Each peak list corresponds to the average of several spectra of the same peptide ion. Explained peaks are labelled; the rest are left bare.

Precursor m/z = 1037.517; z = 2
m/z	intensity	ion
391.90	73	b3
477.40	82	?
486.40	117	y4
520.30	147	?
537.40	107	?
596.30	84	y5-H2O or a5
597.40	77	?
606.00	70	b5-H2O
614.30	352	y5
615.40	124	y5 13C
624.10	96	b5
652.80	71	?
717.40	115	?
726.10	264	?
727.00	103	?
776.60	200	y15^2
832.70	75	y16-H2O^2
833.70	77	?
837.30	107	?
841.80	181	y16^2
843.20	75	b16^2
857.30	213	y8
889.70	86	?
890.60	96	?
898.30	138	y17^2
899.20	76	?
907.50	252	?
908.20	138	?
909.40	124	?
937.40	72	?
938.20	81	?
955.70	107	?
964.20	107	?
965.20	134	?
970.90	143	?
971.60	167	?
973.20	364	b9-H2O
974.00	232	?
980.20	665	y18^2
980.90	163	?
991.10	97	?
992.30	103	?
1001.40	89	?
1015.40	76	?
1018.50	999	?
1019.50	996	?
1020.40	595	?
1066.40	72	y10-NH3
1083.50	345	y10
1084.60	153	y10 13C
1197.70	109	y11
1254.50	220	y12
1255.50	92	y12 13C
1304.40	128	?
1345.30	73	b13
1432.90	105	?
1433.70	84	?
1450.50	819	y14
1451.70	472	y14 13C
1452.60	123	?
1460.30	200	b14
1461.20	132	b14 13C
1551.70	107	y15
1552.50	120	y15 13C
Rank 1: DYLMTPVGNPEGADKPNKK, 99%
Mods: none | Formula: C90H144N24O30S | Matched intensity: 47% | Bond coverage: 13 of 18 | Species: Schizosaccharomyces pombe

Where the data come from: This one is from Schizosaccharomyces pombe. Precursors were fragmented using CID. The fragment scans are low resolution (about ±0.5 m/z).